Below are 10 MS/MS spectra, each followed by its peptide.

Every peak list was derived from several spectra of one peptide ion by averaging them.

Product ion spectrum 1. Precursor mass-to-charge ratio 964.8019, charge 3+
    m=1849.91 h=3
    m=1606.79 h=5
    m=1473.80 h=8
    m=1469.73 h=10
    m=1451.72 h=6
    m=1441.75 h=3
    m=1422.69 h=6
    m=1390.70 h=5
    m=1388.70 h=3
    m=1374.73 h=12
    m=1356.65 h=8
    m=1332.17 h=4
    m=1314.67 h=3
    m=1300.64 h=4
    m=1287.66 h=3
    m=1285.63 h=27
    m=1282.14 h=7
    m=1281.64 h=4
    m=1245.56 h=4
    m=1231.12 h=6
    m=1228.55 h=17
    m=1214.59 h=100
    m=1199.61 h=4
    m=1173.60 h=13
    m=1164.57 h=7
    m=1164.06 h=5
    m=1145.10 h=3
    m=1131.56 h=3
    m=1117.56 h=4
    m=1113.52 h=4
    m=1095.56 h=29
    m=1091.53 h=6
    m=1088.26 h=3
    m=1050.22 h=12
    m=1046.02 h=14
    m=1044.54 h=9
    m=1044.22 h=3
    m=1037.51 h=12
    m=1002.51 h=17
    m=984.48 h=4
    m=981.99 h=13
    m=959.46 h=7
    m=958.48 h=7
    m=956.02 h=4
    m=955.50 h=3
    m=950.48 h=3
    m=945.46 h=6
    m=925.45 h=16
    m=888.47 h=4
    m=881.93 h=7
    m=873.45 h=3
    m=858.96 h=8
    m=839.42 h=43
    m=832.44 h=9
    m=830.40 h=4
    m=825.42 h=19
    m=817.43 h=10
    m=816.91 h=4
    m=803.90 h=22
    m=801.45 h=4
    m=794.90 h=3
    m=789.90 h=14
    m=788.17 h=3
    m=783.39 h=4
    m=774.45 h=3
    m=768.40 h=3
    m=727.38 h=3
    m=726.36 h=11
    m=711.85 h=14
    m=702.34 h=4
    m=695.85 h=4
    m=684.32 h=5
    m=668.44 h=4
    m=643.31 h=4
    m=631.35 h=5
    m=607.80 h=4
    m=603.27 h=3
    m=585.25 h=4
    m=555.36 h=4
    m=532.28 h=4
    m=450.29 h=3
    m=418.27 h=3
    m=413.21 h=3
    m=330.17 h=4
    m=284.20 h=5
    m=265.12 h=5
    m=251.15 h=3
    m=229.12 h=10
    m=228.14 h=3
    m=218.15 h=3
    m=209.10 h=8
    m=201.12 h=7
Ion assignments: 532.28 is y_4, 631.35 is y_5 +V, 817.43 is y_6 +W, 888.47 is y_7 +A, 265.12 is b_2 +YT, 984.48 is b_8, 1113.52 is b_9 +E, 1228.55 is b_10 +D, 1356.65 is b_11 +K, 1469.73 is b_12 +L, 1606.79 is b_13 +H, 803.90 is b_13 2+, 839.42 is b_14 2+ +A, 945.46 is b_16 2+ +PD, 881.93 is y_15-NH3 2+, 1451.72 is b_12-H2O, 726.36 is b_12-H2O 2+, 830.40 is b_14-H2O 2+, 1441.75 is a_12, 450.29 is internal KLHA
Peptide call: YTITFSRDEDKLHAPDN(+0.98)AWVQQTR - good, 95% / YTITFSR(+0.98)DEDKLHAPDNAWVQQTR - speculative, 5%
Localization is not certain.

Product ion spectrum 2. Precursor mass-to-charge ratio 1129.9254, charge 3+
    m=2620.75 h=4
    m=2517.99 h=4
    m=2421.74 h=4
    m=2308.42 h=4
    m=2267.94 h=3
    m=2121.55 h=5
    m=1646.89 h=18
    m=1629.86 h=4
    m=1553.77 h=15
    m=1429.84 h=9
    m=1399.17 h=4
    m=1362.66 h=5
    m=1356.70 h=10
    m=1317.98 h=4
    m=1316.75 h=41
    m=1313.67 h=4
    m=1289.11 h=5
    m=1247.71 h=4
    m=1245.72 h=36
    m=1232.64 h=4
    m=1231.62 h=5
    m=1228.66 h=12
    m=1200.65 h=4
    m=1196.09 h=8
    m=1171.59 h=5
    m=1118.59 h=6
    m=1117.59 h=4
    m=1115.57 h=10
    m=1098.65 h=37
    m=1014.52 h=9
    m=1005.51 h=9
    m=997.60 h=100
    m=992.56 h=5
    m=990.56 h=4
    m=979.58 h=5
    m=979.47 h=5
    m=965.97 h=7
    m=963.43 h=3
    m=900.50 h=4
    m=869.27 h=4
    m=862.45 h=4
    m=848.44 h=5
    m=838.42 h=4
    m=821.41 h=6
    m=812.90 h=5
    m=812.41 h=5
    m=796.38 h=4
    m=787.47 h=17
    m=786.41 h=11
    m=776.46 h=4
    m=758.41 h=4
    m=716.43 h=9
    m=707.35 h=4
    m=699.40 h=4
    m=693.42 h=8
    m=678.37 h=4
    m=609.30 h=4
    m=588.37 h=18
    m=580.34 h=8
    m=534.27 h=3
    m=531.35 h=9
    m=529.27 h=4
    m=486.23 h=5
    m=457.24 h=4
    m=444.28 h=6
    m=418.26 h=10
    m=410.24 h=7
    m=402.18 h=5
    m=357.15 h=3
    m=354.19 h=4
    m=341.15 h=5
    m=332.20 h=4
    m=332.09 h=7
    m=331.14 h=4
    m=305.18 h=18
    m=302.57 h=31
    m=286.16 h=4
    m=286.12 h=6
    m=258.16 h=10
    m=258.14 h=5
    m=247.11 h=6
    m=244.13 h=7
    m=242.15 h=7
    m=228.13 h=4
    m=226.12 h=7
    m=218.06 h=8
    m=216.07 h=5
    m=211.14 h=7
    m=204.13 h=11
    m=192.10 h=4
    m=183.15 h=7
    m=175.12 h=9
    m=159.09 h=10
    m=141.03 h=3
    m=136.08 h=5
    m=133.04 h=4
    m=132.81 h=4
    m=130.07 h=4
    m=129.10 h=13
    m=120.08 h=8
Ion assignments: 204.13 is y_2 +GK, 305.18 is y_3 +T, 418.26 is y_4 +L, 531.35 is y_5 +L, 588.37 is y_6 +G, 716.43 is y_7 +Q, 787.47 is y_8 +A, 997.60 is y_10 +PL, 1098.65 is y_11 +T, 1245.72 is y_12 +F, 1316.75 is y_13 +A, 1429.84 is y_14 +I, 1646.89 is y_16 +GC(+57.02), 286.16 is b_2 +WV, 529.27 is b_4 +DK, 786.41 is b_7 +SGL, 1014.52 is b_9 +LD, 1115.57 is b_10 +T, 1228.66 is b_11 +L, 1356.70 is b_12 +Q, 1196.09 is b_22 2+, 129.10 is y_1-H2O, 699.40 is y_7-NH3, 979.58 is y_10-H2O, 1629.86 is y_16-NH3, 812.90 is b_15-H2O 2+, 258.16 is a_2, 758.41 is a_7, 1200.65 is a_11, 183.15 is internal PL-CO, 211.14 is internal PL, 218.06 is internal GC(+57.02), 242.15 is internal LQ, 244.13 is internal DK, 258.14 is internal SGL, 331.14 is internal GC(+57.02)I, 332.20 is internal IAF, 402.18 is internal GC(+57.02)IA, 410.24 is internal PLAQ, 457.24 is internal TLQN, 580.34 is internal PLAQGL, 120.08 is imm(F), 133.04 is imm(C(cam)), 159.09 is imm(W)
Peptide call: WVDKSGLLDTLQNN(+0.98)GVGC(+57.02)IAFTPLAQGLLTGK - good, 85% / WVDKSGLLDTLQN(+0.98)NGVGC(+57.02)IAFTPLAQGLLTGK - speculative, 10%
Localization is not certain.

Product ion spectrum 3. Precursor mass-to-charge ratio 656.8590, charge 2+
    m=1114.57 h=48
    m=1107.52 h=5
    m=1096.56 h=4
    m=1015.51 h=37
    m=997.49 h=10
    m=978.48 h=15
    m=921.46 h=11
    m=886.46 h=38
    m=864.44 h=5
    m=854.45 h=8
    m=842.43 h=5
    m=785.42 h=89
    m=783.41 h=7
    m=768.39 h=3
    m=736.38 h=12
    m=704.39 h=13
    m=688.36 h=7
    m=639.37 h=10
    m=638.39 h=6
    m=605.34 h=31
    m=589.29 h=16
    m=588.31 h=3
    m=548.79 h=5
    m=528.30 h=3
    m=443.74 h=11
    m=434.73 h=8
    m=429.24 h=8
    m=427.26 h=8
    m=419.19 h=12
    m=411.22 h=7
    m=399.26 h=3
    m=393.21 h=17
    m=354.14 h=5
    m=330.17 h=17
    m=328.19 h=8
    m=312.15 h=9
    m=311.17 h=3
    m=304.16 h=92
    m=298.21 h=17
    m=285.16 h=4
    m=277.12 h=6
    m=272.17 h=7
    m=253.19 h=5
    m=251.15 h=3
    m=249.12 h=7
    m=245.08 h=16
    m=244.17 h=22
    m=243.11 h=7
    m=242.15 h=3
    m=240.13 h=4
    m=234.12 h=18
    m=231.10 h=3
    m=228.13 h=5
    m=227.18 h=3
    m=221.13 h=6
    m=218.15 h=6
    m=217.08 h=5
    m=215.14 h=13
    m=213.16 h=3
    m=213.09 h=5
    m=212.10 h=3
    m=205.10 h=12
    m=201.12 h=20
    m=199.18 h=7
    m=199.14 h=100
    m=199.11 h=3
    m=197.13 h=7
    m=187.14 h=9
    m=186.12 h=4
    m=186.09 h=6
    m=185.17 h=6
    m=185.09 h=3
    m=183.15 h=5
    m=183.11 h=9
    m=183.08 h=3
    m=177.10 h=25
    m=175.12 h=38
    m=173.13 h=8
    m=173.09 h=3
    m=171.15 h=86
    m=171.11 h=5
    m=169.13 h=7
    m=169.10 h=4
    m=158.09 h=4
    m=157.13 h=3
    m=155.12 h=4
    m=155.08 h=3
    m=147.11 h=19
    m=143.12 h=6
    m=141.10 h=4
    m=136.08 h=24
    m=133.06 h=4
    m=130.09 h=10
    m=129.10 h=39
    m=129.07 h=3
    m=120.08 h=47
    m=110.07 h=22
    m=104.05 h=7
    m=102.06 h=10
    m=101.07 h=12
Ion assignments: 175.12 is y_1 +R, 304.16 is y_2 +E, 419.19 is y_3 +N(+0.98), 589.29 is y_5 +GL, 688.36 is y_6 +V, 785.42 is y_7 +P, 393.21 is y_7 2+, 886.46 is y_8 +T, 443.74 is y_8 2+, 1015.51 is y_9 +E, 1114.57 is y_10 +V, 199.14 is b_2 +VV, 298.21 is b_3 +V, 427.26 is b_4 +E, 528.30 is b_5 +T, 158.09 is y_1-NH3, 768.39 is y_7-NH3, 434.73 is y_8-H2O 2+, 997.49 is y_9-H2O, 1096.56 is y_10-H2O, 548.79 is y_10-H2O 2+, 171.15 is a_2, 399.26 is a_4, 143.12 is internal GL-CO, 169.13 is internal PV-CO, 171.11 is internal GL, 197.13 is internal PV, 199.11 is internal TP, 213.09 is internal ET-H2O, 217.08 is internal N(+0.98)E-CO, 231.10 is internal ET, 245.08 is internal N(+0.98)E, 312.15 is internal VET-H2O, 328.19 is internal VVE, 330.17 is internal VET, 429.24 is internal VVET, 102.06 is imm(E)
Peptide call: VVVETPVGLN(+0.98)ER - firm, 99%

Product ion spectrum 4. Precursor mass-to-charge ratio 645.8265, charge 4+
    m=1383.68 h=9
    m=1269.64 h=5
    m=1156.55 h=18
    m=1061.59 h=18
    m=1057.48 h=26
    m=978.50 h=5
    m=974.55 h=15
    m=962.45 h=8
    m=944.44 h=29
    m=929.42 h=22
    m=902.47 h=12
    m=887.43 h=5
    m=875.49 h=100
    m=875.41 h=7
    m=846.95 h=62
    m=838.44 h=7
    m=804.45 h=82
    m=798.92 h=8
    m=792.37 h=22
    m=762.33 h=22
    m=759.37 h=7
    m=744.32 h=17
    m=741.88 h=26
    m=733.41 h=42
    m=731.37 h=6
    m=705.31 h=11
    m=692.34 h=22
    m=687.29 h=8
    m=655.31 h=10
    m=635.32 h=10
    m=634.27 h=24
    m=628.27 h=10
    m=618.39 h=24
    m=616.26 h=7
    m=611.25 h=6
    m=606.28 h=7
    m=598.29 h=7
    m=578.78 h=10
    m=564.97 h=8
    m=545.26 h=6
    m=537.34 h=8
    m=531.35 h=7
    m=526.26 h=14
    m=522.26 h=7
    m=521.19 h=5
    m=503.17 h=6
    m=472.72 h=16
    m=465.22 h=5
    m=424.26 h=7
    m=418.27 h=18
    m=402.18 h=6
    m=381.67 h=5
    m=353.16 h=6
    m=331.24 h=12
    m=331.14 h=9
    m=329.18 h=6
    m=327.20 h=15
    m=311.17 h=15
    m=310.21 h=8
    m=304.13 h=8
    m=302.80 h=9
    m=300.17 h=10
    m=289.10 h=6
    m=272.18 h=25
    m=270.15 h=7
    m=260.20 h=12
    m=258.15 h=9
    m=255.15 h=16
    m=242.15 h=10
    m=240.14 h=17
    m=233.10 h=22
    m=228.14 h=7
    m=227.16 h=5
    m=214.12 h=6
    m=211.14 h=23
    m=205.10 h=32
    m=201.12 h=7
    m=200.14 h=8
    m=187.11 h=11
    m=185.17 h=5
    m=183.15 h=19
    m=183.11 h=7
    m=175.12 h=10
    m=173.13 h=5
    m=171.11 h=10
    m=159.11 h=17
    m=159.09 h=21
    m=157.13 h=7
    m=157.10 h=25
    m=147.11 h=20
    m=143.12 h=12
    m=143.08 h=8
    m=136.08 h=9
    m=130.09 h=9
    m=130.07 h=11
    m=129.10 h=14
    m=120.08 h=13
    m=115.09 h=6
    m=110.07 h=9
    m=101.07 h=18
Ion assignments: 175.12 is y_1 +R, 526.26 is y_4 +TSY, 655.31 is y_5 +E, 792.37 is y_6 +H, 929.42 is y_7 +H, 465.22 is y_7 2+, 1057.48 is y_8 +Q, 1156.55 is y_9 +V, 578.78 is y_9 2+, 1269.64 is y_10 +L, 635.32 is y_10 2+, 1383.68 is y_11 +N, 692.34 is y_11 2+, 741.88 is y_12 2+ +V, 846.95 is y_14 2+ +PL, 564.97 is y_14 3+, 300.17 is b_2 +WL, 759.37 is b_7, 838.44 is y_14-NH3 2+, 902.47 is y_15-H2O 2+, 628.27 is b_6-H2O, 272.18 is a_2, 731.37 is a_7, 310.21 is internal PLV, 327.20 is internal LVN, 424.26 is internal PLVN, 537.34 is internal PLVNL, 101.07 is imm(Q), 110.07 is imm(H), 136.08 is imm(Y), 159.09 is imm(W)
Peptide call: WLGDSSLQ(+0.98)PLVNLVQHHETSYR - firm, 98%

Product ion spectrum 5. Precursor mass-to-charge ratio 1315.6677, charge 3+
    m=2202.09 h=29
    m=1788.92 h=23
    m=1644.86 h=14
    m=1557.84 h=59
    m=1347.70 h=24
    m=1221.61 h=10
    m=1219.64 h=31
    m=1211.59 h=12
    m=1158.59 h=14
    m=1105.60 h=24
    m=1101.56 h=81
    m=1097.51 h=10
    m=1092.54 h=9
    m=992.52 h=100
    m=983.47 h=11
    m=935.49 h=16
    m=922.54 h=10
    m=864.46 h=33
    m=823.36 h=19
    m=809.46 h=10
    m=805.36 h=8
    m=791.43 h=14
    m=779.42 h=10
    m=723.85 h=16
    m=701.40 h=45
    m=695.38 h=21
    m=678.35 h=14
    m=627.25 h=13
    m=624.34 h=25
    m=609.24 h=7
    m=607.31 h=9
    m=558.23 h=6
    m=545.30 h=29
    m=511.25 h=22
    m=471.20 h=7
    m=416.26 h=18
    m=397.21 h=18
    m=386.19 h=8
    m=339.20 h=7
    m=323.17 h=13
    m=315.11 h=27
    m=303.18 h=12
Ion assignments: 303.18 is y_2 +QR, 416.26 is y_3 +L, 545.30 is y_4 +E, 701.40 is y_6 +GV, 864.46 is y_7 +Y, 935.49 is y_8 +A, 992.52 is y_9 +G, 1105.60 is y_10 +I, 1219.64 is y_11 +N, 1347.70 is y_12 +Q, 1557.84 is y_14 +PI, 779.42 is y_14 2+, 1644.86 is y_15 +S, 1788.92 is y_17 +GS, 2202.09 is y_21, 1101.56 is y_21 2+, 823.36 is b_7, 1092.54 is y_21-H2O 2+, 805.36 is b_7-H2O, 315.11 is internal PGC(+57.02), 339.20 is internal PIQ, 397.21 is internal PGLE, 471.20 is internal PGC(+57.02)VG, 511.25 is internal PGLEN, 558.23 is internal PGC(+57.02)VGS, 624.34 is internal PGLENL
Peptide call: YTLQEGMPGLENLALIPGC(+57.02)VGSSPIQNIGAYGVELQR - good, 90%

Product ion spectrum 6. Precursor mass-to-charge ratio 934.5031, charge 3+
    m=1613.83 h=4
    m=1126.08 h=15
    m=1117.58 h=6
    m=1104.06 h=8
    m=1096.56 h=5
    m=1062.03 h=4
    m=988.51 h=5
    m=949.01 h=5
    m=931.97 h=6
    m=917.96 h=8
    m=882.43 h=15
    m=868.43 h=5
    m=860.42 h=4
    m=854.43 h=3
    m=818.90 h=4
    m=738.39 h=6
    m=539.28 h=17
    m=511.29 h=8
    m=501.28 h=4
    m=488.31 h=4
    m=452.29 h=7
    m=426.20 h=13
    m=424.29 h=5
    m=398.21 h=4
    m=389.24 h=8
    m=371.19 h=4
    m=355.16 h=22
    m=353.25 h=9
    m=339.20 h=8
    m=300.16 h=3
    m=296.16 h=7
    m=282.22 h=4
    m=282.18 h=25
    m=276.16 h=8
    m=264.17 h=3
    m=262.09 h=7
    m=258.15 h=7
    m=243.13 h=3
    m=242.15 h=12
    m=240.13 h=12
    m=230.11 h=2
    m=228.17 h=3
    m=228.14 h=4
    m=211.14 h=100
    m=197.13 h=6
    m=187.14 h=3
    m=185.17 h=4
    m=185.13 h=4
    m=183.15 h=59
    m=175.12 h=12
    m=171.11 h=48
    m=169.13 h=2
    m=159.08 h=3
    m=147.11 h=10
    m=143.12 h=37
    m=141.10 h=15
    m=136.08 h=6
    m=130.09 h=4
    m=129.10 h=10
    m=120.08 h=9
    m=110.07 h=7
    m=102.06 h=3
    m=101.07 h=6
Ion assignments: 147.11 is y_1 +K, 276.16 is y_2 +E, 389.24 is y_3 +I, 488.31 is y_4 +V, 1096.56 is y_9, 1613.83 is y_14, 949.01 is y_17 2+ +ALV, 1126.08 is y_21 2+, 171.11 is b_2 +AV, 242.15 is b_3 +A, 339.20 is b_4 +P, 452.29 is b_5 +L, 129.10 is y_1-H2O, 130.09 is y_1-NH3, 258.15 is y_2-H2O, 1117.58 is y_21-NH3 2+, 143.12 is a_2, 424.29 is a_5, 240.13 is internal PAA, 282.18 is internal APL, 300.16 is internal DAL, 355.16 is internal PAAD, 371.19 is internal ADAL, 426.20 is internal PAADA, 539.28 is internal PAADAL, 101.07 is imm(Q), 102.06 is imm(E)
Peptide call: AVAPLVPAADALVLDSTTLSIEQVIEK, carrying a potassium ion in place of a proton (+37.956 Da) at an undetermined site - good, 90%

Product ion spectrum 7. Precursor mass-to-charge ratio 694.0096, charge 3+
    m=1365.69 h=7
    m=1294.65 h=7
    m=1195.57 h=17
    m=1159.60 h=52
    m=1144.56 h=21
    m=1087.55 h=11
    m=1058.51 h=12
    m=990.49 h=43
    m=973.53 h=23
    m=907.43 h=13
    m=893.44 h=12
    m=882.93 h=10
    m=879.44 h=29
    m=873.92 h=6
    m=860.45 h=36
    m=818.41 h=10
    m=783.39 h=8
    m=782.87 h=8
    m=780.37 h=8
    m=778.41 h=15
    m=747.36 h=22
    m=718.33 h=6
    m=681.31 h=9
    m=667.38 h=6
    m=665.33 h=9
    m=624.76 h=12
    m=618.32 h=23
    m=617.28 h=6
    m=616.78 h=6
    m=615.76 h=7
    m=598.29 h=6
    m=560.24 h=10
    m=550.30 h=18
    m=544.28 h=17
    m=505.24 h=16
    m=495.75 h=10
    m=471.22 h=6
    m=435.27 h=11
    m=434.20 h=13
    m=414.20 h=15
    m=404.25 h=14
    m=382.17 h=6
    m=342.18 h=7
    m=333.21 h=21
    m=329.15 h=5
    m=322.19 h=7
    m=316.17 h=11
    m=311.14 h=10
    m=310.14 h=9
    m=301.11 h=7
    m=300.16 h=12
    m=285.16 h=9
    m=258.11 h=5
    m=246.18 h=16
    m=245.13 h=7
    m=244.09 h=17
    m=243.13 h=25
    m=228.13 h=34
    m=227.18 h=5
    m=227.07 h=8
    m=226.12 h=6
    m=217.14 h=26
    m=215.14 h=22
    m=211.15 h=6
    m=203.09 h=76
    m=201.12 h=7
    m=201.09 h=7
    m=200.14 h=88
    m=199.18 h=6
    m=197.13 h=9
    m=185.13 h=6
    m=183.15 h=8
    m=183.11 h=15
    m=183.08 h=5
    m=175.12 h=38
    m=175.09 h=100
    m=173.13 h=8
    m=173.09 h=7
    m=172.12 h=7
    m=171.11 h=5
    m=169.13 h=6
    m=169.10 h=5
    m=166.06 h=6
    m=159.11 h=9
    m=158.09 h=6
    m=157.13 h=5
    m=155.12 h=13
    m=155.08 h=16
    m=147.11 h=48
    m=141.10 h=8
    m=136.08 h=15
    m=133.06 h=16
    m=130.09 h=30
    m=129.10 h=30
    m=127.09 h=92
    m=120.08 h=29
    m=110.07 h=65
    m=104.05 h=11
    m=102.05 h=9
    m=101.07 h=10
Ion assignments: 147.11 is y_1 +K, 246.18 is y_2 +V, 333.21 is y_3 +S, 404.25 is y_4 +A, 1058.51 is y_9, 1195.57 is y_10 +H, 598.29 is y_10 2+, 1294.65 is y_11 +V, 1365.69 is y_12 +A, 818.41 is y_16 2+, 882.93 is y_17 2+ +E, 203.09 is b_2 +AM, 316.17 is b_3 +I, 129.10 is y_1-H2O, 130.09 is y_1-NH3, 893.44 is y_8-H2O, 873.92 is y_17-H2O 2+, 175.09 is a_2, 258.11 is internal EAG, 329.15 is internal EAGA, 101.07 is imm(Q), 102.05 is imm(E), 104.05 is imm(M), 110.07 is imm(H), 120.08 is imm(F)
Peptide call: AMIEAGAAAVHFEDQLASVK plus a sodium ion in place of a proton (+21.982 Da), site not determined - firm, 99%

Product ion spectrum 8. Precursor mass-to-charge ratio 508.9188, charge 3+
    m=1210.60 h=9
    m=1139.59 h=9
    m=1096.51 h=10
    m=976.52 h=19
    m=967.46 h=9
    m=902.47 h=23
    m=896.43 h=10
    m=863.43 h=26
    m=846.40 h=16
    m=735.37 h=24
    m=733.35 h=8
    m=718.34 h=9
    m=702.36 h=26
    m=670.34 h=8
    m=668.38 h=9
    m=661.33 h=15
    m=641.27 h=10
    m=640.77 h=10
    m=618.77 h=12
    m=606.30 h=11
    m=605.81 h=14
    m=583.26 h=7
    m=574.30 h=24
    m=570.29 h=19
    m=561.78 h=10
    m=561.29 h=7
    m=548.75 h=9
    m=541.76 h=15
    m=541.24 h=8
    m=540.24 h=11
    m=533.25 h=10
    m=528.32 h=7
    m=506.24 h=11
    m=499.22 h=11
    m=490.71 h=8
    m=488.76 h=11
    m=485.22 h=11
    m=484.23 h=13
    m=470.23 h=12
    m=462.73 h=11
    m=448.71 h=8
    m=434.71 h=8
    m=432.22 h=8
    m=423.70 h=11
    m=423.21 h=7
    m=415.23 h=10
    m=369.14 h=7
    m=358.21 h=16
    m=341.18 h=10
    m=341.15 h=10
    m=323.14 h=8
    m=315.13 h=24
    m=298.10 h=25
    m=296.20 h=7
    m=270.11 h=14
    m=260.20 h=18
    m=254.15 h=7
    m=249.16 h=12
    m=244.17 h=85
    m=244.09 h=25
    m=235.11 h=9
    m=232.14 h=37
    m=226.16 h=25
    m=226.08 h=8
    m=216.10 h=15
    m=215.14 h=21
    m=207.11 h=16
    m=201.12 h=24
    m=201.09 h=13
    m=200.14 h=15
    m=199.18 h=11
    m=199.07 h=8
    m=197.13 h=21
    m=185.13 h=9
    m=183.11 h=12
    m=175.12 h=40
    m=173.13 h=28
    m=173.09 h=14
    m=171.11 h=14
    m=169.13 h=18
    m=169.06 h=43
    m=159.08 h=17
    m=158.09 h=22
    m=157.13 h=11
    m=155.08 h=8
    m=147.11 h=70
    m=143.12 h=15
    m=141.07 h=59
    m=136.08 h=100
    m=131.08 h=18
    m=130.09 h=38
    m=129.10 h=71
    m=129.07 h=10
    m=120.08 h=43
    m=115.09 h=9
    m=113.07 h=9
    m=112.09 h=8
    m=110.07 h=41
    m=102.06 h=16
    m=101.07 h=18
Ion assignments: 735.37 is y_7, 863.43 is y_8 +Q, 432.22 is y_8 2+, 976.52 is y_9 +L, 488.76 is y_9 2+, 1139.59 is y_10 +Y, 570.29 is y_10 2+, 1210.60 is y_11 +A, 605.81 is y_11 2+, 670.34 is y_12 2+ +E, 315.13 is b_3 +ANE, 661.33 is y_6-NH3, 718.34 is y_7-NH3, 846.40 is y_8-NH3, 423.70 is y_8-NH3 2+, 561.78 is y_10-NH3 2+, 169.06 is b_2-NH3, 298.10 is b_3-NH3, 369.14 is b_4-NH3, 158.09 is a_2, 101.07 is imm(Q), 102.06 is imm(E), 136.08 is imm(Y)
Peptide call: ANEAYLQGQLGNPK with a sodium ion in place of a proton (+21.982 Da); the site is not settled - good, 90%

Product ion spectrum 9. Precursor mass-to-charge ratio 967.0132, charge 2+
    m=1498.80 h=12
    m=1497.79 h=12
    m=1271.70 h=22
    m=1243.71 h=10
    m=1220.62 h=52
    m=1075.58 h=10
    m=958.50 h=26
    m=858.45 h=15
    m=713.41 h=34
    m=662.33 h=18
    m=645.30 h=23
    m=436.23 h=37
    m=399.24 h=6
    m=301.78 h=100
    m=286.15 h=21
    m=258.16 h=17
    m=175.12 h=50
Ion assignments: 175.12 is y_1 +R, 436.23 is y_3 +NF, 662.33 is y_5 +PE, 858.45 is y_7 +PV, 1220.62 is y_11, 286.15 is b_2 +WV, 399.24 is b_3 +L, 713.41 is b_6 +ASR, 1075.58 is b_10, 1271.70 is b_12 +PV, 1497.79 is b_14 +PE, 645.30 is y_5-NH3, 258.16 is a_2, 1243.71 is a_12, 958.50 is parent-NH3 2+, 1498.80 is b_14 iso1
Peptide call: WVLASRPHGAPVPENFR - good, 90%

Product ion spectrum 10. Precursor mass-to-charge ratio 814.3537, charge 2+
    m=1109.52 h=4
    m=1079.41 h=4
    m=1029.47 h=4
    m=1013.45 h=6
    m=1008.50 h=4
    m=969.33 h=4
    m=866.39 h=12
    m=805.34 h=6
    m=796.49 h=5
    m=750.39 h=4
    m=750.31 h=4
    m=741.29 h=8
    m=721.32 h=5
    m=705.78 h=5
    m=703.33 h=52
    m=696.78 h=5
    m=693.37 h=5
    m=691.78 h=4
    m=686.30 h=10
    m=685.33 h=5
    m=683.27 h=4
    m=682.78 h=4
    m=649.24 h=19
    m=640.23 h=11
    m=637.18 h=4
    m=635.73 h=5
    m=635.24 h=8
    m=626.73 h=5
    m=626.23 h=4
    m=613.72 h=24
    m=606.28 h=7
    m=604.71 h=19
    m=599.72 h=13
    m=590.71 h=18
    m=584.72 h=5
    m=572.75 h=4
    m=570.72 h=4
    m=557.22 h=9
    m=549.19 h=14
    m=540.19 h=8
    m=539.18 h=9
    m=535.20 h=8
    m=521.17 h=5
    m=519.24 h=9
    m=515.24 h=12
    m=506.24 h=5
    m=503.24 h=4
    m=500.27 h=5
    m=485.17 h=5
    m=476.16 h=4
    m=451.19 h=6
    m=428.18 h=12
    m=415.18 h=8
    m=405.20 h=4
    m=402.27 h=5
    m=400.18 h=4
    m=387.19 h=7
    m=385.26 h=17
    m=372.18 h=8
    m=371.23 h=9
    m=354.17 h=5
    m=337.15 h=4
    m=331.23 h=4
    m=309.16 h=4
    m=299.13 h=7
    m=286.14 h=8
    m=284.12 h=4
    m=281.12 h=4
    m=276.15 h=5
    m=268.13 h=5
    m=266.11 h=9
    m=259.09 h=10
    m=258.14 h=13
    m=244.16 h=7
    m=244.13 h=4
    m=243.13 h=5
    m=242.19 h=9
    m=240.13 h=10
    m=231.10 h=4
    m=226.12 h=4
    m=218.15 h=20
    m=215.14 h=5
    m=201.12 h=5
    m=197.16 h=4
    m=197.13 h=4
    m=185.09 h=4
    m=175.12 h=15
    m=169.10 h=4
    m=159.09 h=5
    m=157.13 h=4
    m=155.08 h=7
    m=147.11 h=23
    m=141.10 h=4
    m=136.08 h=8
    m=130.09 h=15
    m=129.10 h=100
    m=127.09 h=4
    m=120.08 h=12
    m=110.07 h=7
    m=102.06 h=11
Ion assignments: 147.11 is y_1 +K, 218.15 is y_2 +A, 331.23 is y_3 +I, 402.27 is y_4 +A, 572.75 is y_10 2+, 721.32 is y_13 2+ +PAE, 284.12 is b_3 +EGP, 637.18 is b_6 +AED(+37.96), 969.33 is b_9 +FAN, 129.10 is y_1-H2O, 130.09 is y_1-NH3, 201.12 is y_2-NH3, 266.11 is b_3-H2O, 337.15 is b_4-H2O, 102.06 is a_1, 805.34 is parent-H2O 2+, 120.08 is imm(F)
Peptide call: EGPAEDFANQEAIAK, carrying a potassium ion in place of a proton (+37.956 Da) at an undetermined site - firm, 99%

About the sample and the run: The sample was sourced from Escherichia coli. The technique used to fragment the peptides was HCD.